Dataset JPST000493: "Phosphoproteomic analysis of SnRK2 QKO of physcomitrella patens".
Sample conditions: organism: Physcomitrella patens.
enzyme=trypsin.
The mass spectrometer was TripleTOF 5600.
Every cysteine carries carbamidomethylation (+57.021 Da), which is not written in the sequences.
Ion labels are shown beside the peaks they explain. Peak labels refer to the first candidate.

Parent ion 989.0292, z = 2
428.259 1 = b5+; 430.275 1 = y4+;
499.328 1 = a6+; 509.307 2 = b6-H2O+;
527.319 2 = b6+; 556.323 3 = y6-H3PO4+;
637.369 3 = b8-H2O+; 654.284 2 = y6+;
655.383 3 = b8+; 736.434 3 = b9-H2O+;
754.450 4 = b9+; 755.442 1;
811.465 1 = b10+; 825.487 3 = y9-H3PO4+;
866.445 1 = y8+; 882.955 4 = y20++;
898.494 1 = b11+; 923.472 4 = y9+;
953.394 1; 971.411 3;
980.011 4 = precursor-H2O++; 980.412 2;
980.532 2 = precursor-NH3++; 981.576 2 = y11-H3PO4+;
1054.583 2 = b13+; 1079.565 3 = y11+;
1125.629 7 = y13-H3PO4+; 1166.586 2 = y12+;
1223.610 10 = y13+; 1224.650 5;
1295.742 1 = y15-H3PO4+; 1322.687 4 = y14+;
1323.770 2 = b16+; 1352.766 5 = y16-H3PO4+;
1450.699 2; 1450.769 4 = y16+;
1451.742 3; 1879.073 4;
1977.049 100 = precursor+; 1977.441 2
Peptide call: LVGTGVGAVGSGVGLVGS[Phospho]GVVR - secure
Formula: C82H146N25O29P
Precursor mass error: -0.9 ppm
Share of listed intensity explained: 89%
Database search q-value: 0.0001
Observed mass: 1976.044 Da
Order not fixed by the main ion series: L1-V2, G3-G5, G7-A8, G12-V13, L15-V16, G17-S18, G19-R22